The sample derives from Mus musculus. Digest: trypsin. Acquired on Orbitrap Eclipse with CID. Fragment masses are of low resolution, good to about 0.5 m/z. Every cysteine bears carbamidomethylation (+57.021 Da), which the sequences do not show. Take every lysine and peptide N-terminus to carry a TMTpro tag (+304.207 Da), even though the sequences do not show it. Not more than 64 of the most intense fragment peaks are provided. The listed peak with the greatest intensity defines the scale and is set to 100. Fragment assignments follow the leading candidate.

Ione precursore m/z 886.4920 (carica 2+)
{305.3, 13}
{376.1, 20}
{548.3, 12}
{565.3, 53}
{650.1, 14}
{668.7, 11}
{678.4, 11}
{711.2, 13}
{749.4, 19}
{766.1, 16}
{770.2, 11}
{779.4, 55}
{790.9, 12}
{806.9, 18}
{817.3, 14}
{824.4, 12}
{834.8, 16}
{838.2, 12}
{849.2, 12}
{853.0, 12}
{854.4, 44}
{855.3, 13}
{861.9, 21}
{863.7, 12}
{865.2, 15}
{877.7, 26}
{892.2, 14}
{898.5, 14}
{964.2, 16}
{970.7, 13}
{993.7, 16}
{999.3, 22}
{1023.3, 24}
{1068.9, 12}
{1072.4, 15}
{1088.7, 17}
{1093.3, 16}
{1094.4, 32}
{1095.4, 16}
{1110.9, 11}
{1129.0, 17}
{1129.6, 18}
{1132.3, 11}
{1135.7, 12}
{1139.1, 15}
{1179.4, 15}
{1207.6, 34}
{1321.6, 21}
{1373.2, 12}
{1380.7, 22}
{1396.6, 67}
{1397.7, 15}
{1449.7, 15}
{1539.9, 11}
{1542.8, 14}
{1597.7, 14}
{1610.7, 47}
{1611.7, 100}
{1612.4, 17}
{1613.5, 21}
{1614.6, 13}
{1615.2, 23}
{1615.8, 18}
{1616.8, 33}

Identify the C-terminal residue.
That is lysine (K).

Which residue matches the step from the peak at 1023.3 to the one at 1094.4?
A residue mass of 71.0, that of alanine (A), matches the observed gap of 71.1.

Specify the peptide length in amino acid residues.
A total of 10 residues.

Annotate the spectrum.
565.3 y2, 650.1 b3, 678.4 y3, 749.4 y4, 779.4 b4, 993.7 y6, 1023.3 b6, 1094.4 b7, 1095.4 b7 13C, 1207.6 b8, 1321.6 b9, 1380.7 y9

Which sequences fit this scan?
SEEEIMAINK
Certainty: very strong, 99%

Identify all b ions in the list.
b3, b4, b6, b7, b8 and b9.

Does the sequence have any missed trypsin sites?
No missed sites.

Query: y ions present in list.
y2, y3, y4, y6 and y9.

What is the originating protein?
Carboxylic ester hydrolase (Ces2h, F6Z9B9), residues 295 to 304.